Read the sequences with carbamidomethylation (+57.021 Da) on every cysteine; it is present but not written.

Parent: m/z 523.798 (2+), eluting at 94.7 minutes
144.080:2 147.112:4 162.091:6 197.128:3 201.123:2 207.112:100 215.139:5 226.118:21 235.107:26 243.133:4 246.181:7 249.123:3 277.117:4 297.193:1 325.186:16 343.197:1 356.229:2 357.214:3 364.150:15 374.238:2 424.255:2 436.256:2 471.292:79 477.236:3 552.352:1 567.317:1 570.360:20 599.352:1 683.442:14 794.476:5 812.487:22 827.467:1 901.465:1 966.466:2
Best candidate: SFEIVPQVK (99%)
Modifications: none; Calculated monoisotopic mass: 1045.5808 Da; Intensity explained: 94%; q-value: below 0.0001; From protein: Phosphate-binding protein (B9G79_10625, A0A1Z3N950); Position in protein: 280-288; Organism: Bdellovibrio bacteriovorus; Precursor neutral mass: 1045.581 Da; Order not shown by the fragments: S1-F2
Fragment annotation:
y1+	147.112
y2+	246.181
y3+	374.238
y4+	471.292
y5+	570.360
y6+	683.442
y7+	812.487
b2+	235.107
b3+	364.150
b4+	477.236
y3-H2O+	356.229
y3-NH3+	357.214
y7-H2O+	794.476
a2+	207.112
int. VP	197.128
int. EI-CO	215.139
int. PQ	226.118
int. EI	243.133
int. FE-CO	249.123
int. FE	277.117
int. VPQ	325.186
int. VPQV	424.255

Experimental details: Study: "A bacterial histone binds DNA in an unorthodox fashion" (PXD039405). Conditions of this sample: organism: Bdellovibrio bacteriovorus; material: cells; extract: whole cell extract; method: Q Exactive, HCD, 120 min gradient. The proteins underwent trypsin digestion. These are HCD spectra.